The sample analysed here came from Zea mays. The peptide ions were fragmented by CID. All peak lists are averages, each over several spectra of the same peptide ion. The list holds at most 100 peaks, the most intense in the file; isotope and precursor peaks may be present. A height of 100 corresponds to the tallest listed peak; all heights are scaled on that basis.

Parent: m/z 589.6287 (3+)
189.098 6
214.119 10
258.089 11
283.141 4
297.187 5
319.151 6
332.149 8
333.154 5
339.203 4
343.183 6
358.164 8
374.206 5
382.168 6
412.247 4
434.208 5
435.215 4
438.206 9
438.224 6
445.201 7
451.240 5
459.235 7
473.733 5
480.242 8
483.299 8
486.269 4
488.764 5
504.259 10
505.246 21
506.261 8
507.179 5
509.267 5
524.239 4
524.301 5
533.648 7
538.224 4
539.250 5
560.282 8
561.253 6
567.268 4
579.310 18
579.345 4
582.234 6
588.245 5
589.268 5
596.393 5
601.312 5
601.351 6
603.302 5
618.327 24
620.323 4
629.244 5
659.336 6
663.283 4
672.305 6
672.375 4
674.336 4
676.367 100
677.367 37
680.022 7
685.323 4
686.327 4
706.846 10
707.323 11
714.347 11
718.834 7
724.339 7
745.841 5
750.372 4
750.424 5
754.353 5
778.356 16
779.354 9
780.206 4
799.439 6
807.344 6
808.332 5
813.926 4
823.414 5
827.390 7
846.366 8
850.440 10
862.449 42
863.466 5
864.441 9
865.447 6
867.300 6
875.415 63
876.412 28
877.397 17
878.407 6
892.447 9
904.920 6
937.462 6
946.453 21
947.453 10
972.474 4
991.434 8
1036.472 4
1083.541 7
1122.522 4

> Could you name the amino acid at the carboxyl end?
R (arginine).

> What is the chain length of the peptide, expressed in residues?
16 residues in total.

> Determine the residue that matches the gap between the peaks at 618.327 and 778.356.
The two peaks differ by 160.029; this matches cysteine (C) with carbamidomethylation, residue mass 160.031.

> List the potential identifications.
ATGIPYAFAPC(cam)IAVC(cam)R (prob. 0.99)

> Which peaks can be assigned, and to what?
y7 = 875.415, y7+i = 876.412, y5 = 618.327, y4 = 505.246, y8 = 946.453, y6 = 778.356, y8+i = 947.453, y6+i = 779.354, b9 = 892.447, y7²⁺ = 438.206, a9 = 864.441, int PYA = 332.149, b4 = 343.183, a9+i = 865.447, int YAF = 382.168, y8²⁺ = 473.733, int IPY = 374.206, y5-NH3 = 601.312, y3 = 434.208, b6 = 603.302, b7 = 674.336

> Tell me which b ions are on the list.
b4, b6, b7 and b9.